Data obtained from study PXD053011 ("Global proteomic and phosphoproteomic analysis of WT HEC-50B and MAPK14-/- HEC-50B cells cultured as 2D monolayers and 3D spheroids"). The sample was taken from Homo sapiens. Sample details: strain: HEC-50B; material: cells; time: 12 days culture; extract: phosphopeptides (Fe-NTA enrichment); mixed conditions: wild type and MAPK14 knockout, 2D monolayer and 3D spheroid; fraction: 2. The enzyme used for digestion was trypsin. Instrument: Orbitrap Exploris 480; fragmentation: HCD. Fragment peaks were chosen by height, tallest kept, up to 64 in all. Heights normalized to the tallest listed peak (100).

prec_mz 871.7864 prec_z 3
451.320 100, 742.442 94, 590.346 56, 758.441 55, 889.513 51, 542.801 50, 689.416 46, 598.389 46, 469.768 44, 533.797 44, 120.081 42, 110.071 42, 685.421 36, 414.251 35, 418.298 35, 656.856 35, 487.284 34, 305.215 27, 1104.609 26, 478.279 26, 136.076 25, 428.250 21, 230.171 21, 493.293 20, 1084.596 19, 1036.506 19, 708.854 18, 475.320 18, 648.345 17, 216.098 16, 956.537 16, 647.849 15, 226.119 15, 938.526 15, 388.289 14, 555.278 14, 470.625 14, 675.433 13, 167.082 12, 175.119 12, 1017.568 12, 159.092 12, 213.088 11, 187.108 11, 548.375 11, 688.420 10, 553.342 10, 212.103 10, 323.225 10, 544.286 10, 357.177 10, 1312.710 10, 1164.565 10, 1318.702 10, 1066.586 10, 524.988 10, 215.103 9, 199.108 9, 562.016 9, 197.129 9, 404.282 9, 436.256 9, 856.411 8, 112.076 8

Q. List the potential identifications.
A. (tmtpro)-LGDVS(ph)PTQIDVSQFGSFK(tmtpro) [99%]

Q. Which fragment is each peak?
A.
imm F 120.081
int(VS) 187.108
int(PT) 199.108
int(DV) 215.103
int(SQ) 216.098
intact tag 305.215
int(QID) 357.177
b1 418.298
y5-18^2 436.256
y1 451.320
b2 475.320
y7-17^2 544.286
int(PTQID) 555.278
b3 590.346
y2 598.389
y3 685.421
b4 689.416
y4 742.442
b5-98 758.441
b5 856.411
y5 889.513
b7-98 956.537
y6 1017.568
b7-18 1036.506
b8-98 1084.596
y7 1104.609
b8-18 1164.565
b10-98 1312.710
y9 1318.702